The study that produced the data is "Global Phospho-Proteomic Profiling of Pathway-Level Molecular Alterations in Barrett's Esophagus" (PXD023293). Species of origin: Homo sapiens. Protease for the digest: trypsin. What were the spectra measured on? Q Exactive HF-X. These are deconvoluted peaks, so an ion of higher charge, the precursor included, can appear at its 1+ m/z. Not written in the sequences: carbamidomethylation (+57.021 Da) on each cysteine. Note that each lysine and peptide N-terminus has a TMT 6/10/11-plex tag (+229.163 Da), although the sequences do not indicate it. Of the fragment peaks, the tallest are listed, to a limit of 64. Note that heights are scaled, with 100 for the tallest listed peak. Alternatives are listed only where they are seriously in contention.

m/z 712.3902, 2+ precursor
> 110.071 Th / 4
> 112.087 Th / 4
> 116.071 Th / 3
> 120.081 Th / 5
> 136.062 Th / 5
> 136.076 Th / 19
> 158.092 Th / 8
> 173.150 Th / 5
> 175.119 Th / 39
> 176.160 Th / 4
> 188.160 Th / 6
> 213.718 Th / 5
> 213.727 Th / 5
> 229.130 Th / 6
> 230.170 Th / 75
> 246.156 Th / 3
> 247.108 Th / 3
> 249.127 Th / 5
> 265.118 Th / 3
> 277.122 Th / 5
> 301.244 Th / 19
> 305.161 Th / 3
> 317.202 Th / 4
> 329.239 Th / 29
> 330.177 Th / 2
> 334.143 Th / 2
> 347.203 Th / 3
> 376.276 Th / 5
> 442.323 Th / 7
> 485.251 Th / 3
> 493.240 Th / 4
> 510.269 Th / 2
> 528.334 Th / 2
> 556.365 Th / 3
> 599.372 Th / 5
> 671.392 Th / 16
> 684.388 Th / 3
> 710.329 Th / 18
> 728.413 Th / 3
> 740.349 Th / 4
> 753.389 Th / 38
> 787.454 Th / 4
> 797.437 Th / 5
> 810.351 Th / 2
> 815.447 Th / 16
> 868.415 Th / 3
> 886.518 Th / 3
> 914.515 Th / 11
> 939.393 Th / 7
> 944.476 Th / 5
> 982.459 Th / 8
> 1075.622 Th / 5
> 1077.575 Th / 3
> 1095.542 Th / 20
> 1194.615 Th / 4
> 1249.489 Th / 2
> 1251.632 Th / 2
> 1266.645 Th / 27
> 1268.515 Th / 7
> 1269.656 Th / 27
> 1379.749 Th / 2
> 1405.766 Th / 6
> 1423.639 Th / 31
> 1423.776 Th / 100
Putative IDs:
1) VLNDGSVYTAR (secure, 99%)
PTMs: only the fixed ones | Elemental formula: C59[13C]4H103N16[15N]O20 | Precursor mass error: -0.8 ppm | Share of listed intensity explained: 66% | Protein match: Desmocollin-3 (DSC3, Q14574) | Residues: 73-83
Peak labels: 1423.776: parent; 230.170: tag ion; 175.119: y1; 753.389: y7; 329.239: b1; 1095.542: y10; 136.076: Imm-Y; 301.244: a1; 671.392: b4; 815.447: b6; 914.515: b7; 982.459: y9; 158.092: y1-NH3; 442.323: b2; 229.130: y2-NH3; 797.437: b6-H2O; 112.087: Imm-R-NH3; 787.454: a6; 493.240: y4-NH3; 868.415: y8; 246.156: y2; 556.365: b3; 1077.575: b8; 728.413: b5; 886.518: a7; 347.203: y3; 330.177: y3-NH3; 510.269: y4